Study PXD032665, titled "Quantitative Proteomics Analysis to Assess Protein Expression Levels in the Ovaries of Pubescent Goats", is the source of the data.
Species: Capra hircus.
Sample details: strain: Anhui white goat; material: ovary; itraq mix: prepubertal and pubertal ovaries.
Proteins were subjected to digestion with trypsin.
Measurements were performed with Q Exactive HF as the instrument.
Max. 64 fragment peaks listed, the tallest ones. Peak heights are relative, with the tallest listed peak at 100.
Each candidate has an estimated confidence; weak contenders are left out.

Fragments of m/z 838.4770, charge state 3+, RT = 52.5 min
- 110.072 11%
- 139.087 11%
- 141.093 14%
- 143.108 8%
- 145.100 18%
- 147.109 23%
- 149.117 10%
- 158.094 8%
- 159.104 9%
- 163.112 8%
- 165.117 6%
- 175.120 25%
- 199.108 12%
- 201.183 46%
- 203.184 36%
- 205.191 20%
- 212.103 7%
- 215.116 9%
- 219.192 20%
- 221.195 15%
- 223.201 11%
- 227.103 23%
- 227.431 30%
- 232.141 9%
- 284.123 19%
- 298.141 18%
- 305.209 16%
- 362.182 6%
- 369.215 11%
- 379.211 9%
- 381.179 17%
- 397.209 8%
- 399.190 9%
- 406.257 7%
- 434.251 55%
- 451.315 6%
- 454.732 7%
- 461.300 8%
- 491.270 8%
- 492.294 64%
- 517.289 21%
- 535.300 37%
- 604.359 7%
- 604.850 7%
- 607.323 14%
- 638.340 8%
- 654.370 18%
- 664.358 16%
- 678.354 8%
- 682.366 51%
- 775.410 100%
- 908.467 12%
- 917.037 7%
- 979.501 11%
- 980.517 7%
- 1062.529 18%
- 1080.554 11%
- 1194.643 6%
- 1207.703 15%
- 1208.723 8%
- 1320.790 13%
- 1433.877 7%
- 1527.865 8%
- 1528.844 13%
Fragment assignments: 175.120 -> y1 | 232.141 -> y2 | 379.211 -> y3 | 492.294 -> y4 | 607.323 -> y5 | 678.354 -> y6 | 775.410 -> y7 | 1207.703 -> y8 | 604.359 -> y8²⁺ | 1320.790 -> y9 | 1433.877 -> y10 | 434.251 -> b1 | 535.300 -> b2 | 682.366 -> b3 | 908.467 -> b5 | 979.501 -> b6 | 1080.554 -> b7 | 158.094 -> y1-NH3 | 215.116 -> y2-NH3 | 362.182 -> y3-NH3 | 517.289 -> b2-H2O | 664.358 -> b3-H2O | 1062.529 -> b7-H2O | 406.257 -> a1 | 654.370 -> a3 | 199.108 -> internal-PE-CO | 227.103 -> internal-PE | 284.123 -> internal-PAD | 298.141 -> internal-PEA | 397.209 -> internal-PADI | 399.190 -> internal-PEAT
Ranking:
1) (itraq8)-ETFPEATIIK(itraq8)PADIFGR | firm
Modified residues: an iTRAQ 8-plex tag on the N-terminus and an iTRAQ 8-plex tag on K10
Elemental formula: C102[13C]14H185N27[15N]2O32
Calculated monoisotopic mass: 2512.4151 Da
Cleavages seen: 15 of 16
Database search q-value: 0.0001
Source protein: NADH dehydrogenase [ubiquinone] 1 alpha subcomplex subunit 9, mitochondrial (NDUFA9, A0A8C2QSR2)
Protein positions: 225-241
Taxon: Capra hircus
Neutral mass: 2512.409 Da